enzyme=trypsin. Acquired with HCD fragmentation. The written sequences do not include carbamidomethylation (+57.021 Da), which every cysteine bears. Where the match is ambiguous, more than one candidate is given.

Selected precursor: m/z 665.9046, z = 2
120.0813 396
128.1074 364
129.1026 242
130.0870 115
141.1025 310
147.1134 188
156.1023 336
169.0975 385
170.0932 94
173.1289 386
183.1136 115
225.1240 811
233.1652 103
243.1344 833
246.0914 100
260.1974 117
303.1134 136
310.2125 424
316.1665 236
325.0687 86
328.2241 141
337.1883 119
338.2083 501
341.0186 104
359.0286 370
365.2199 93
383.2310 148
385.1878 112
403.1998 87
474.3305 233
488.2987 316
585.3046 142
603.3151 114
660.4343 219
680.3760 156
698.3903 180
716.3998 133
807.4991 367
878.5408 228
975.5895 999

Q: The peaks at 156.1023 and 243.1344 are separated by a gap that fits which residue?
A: The gap equals 87.0321 and corresponds to serine (S), which has a residue mass of 87.0320.

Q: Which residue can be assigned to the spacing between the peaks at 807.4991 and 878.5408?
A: The separation is 71.0417, consistent with alanine (A) at residue mass 71.0371.

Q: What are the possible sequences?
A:
* [+42.0106]-ISIPAFSVTLIK | 99%

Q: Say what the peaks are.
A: 120.0813 (F immonium), 128.1074 (a1), 129.1026 (y1-H2O), 130.0870 (y1-NH3), 141.1025 (int PA-CO), 147.1134 (y1), 156.1023 (b1), 169.0975 (int PA), 225.1240 (b2-H2O), 243.1344 (b2), 260.1974 (y2), 316.1665 (int PAF), 328.2241 (a3), 338.2083 (b3-H2O), 403.1998 (int PAFS), 474.3305 (y4), 488.2987 (y9^2), 603.3151 (int PAFSVT), 660.4343 (y6), 807.4991 (y7), 878.5408 (y8), 975.5895 (y9)

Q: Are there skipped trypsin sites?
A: Zero.

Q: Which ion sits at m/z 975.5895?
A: The peak at m/z 975.5895 belongs to y9, i.e. the last 9 residues (PAFSVTLIK), charge 1+.

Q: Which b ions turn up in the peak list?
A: b1 and b2.

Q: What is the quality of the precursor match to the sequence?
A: m/z calculated: 665.9027. Resulting error: +2.9 ppm.